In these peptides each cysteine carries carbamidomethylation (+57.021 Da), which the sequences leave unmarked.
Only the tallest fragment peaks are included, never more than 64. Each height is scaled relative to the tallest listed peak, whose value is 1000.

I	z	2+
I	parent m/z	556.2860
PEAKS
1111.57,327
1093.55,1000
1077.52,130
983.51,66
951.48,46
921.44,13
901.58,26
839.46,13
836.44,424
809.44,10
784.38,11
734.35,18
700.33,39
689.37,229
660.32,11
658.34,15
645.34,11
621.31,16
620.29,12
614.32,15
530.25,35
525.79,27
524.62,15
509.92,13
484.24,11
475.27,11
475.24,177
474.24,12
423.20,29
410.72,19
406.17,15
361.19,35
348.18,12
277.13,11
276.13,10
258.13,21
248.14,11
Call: QFFK[hydroxyisobutyryl]NWR
Certainty: high, 90%
Other candidates: nothing close
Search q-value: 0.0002; Precursor neutral mass: 1110.557 Da; Residues the ladder does not order: W6-R7
Marked peaks: a2 248.14 | b2-H2O 258.13 | y2 361.19 | b3-NH3 406.17 | b3 423.20 | y3 475.24 | y4 689.37 | b5-NH3 734.35 | y5 836.44 | y6 983.51 | p 1111.57

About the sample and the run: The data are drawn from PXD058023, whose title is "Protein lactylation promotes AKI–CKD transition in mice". Sample: Mus musculus. Sample conditions: material: kidney. Protease: trypsin. These spectra were measured on timsTOF Pro. Fragments with a clear isotope pattern were recalculated as singly charged ions.